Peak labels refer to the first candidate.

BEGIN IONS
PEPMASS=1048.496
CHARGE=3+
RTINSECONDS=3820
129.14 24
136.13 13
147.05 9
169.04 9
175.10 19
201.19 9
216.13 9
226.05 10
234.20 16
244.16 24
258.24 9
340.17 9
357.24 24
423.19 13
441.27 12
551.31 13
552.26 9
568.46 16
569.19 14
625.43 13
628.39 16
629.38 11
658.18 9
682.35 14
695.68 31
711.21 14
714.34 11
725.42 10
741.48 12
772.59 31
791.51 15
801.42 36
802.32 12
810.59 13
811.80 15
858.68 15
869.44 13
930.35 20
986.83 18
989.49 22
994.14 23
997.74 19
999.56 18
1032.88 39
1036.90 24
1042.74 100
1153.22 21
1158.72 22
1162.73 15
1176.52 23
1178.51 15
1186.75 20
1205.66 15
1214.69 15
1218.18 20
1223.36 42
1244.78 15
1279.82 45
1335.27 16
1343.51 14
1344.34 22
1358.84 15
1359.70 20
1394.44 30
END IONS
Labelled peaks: 147.05 (y1 +K), 234.20 (y2 +S), 175.10 (y3^2+ +D), 801.42 (y8), 930.35 (y9 +E), 1359.70 (y13), 772.59 (y15^2+ +PS), 994.14 (y19^2+), 1158.72 (y22^2+ +ESI), 1223.36 (y23^2+ +E), 1279.82 (y24^2+ +L), 1394.44 (y26^2+ +TQ), 244.16 (b2 +QD), 357.24 (b3 +I), 129.14 (y1-18), 226.05 (b2-18), 340.17 (b3-17), 441.27 (b4-17), 682.35 (b6-17), 216.13 (a2), 1042.74 (precursor-18^3+), 802.32 (y8 isotope)
Best match: QDITQLEESIRADTPSGDEQEPNGALDSK
Certainty: high
Competing matches: none close
Modifications: none; Bonds covered: 13 of 28; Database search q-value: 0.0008; Neutral mass: 3142.466 Da; Order not fixed by the main ion series: Q1-D2, T4-Q5, E8-I10, R11-T14, P15-S16, G17-Q20, P22-L26

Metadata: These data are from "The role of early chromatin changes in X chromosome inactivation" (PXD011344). The sample analysed here came from Mus musculus. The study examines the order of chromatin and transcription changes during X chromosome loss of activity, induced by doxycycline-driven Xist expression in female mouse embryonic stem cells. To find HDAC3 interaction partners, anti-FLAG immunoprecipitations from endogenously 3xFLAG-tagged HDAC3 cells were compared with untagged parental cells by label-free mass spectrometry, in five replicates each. Sample conditions: strain: TX1072 female embryonic stem cell line or derived clone; material: embryonic stem cell nuclear extract; extract: anti-FLAG immunoprecipitation, on-bead digest. Protein cleavage by trypsin. Spectra were acquired by HCD fragmentation; the instrument was Orbitrap Fusion. The fragment scans are low resolution (about ±0.5 m/z).